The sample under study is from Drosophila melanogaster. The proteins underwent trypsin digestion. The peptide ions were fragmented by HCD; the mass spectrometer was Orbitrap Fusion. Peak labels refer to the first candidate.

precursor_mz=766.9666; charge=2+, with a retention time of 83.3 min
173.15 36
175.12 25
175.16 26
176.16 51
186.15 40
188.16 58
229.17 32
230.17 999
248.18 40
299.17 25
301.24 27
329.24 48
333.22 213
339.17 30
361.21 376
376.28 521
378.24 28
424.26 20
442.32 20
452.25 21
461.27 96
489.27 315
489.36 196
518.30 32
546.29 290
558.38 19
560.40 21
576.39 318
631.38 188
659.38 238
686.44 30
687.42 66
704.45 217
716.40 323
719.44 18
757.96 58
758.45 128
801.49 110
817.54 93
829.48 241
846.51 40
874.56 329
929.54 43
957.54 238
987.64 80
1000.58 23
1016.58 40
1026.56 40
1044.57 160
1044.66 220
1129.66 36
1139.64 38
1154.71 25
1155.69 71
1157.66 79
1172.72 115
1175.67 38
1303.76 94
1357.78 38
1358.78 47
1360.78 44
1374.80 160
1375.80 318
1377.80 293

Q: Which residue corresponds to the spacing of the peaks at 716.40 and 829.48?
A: Between the peaks lies a gap of 113.08, matching leucine or isoleucine (L/I), for which the residue mass is 113.08.

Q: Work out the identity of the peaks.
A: y1 +K(+229.16) 376.28, y2 +L 489.36, y3 +S 576.39, y4 +Q 704.45, y5 +L 817.54, y6 +G 874.56, y7 +L 987.64, y8 +G 1044.66, y9 +Q 1172.72, b1 +(+229.16)-M 361.21, b2 +Q 489.27, b3 +G 546.29, b4 +L 659.38, b5 +G 716.40, b6 +L 829.48, b7 +Q 957.54, b8 +S 1044.57, b9 +L 1157.66, y3-H2O 558.38, y4-H2O 686.44, y4-NH3 687.42, y9-H2O 1154.71, y9-NH3 1155.69, b8-H2O 1026.56, b9-H2O 1139.64, a1 333.22, a2 461.27, a3 518.30, a4 631.38, a6 801.49, a7 929.54, a8 1016.58, a9 1129.66, p-H2O++ 757.96, p-NH3++ 758.45, int QGL 299.17, tag ion 230.17

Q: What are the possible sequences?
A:
  (+229.16)-MQGLGLQSLK(+229.16) 0.99

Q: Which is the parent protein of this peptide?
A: GEO09626p1 (ND-MLRQ, Q8SYJ2), residues 1 to 10.

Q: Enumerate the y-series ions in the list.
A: y1, y2, y3, y4, y5, y6, y7, y8 and y9.

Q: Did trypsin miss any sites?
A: No missed cleavages.

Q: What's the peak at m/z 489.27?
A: The signal at m/z 489.27 is annotated b2: the first 2 residues (MQ), charge 1+.